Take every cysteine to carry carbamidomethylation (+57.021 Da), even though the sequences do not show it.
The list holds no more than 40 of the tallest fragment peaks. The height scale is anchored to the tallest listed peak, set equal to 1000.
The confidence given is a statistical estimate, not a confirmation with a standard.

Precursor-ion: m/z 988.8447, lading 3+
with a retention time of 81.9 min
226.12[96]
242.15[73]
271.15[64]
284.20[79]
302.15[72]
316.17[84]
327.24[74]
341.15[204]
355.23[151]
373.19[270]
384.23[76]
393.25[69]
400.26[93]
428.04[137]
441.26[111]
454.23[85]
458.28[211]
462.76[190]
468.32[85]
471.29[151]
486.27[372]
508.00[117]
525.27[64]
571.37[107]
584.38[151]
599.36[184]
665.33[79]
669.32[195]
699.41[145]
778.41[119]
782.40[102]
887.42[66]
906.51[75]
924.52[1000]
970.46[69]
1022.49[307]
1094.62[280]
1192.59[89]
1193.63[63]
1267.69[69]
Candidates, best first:
1. MALGILPLGTANDFATSVGIPQDLAS(ph)ALK [90%]
Modified residues: phosphorylation on S26
Calculated mass: 2963.5079 Da
Explained intensity: 75%
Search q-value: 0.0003
Neutral mass: 2963.512 Da
Matched peaks: 226.12 -> internal-PQ | 242.15 -> internal-ALG | 284.20 -> internal-LGI | 316.17 -> b3 | 341.15 -> internal-PQD | 355.23 -> internal-ALGI | 373.19 -> b4 | 400.26 -> y4-H3PO4 | 454.23 -> internal-IPQD | 458.28 -> a5 | 462.76 -> y9-H3PO4++ | 471.29 -> y5-H3PO4 | 486.27 -> b5 | 525.27 -> internal-PQDLA | 571.37 -> a6 | 584.38 -> y6-H3PO4 | 599.36 -> b6 | 665.33 -> y6-NH3 | 699.41 -> y7-H3PO4 | 924.52 -> y9-H3PO4 | 1022.49 -> y9 | 1094.62 -> y11-H3PO4 | 1192.59 -> y11 | 1267.69 -> b13

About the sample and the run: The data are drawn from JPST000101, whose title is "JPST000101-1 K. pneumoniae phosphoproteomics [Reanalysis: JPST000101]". Sample origin: Klebsiella pneumoniae. Sample conditions: extract: phosphopeptide enrichment. Proteins were proteolysed with trypsin. The data come from TripleTOF 5600.